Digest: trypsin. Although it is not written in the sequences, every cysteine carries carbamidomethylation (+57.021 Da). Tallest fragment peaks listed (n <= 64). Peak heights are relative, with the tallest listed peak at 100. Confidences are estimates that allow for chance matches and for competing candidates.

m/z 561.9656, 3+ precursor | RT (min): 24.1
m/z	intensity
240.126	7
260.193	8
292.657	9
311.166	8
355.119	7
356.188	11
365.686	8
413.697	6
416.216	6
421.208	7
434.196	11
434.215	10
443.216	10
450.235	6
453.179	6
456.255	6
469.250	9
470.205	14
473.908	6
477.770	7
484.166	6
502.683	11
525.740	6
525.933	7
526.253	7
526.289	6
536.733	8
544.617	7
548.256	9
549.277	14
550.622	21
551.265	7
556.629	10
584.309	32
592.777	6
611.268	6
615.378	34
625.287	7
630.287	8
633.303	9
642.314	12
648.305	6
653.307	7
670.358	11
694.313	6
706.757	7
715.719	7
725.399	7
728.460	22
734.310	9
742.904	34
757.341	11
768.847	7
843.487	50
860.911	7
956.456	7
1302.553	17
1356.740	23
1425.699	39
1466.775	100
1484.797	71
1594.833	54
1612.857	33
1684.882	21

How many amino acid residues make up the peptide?
14 residues in total.

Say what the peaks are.
y2 +LK: 260.19
y5 +NQL: 615.38
y6 +L: 728.46
y7 +D: 843.49
y11: 1356.74
y12 +Q: 1484.80
y12 2+: 742.90
y13 +Q: 1612.86
b4: 456.26
b5 +Q: 584.31
b5 2+: 292.66
b7 2+ +EQ: 421.21
y8-NH3 2+: 477.77
y11-NH3 2+: 670.36
y12-H2O: 1466.78
y13-H2O: 1594.83
b8-NH3 2+: 470.21
b9-H2O 2+: 526.25
internal LNQ: 356.19

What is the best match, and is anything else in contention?
AQQKQEQDLNQLLK
Match probability: 99%
Competing matches: none found

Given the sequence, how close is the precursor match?
-12.0 ppm, based on a calculated m/z of 561.9723.

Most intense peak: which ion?
mz=1466.775; ion=y12-H2O; description=the last 12 residues (QKQEQDLNQLLK), charge 1+ after loss of water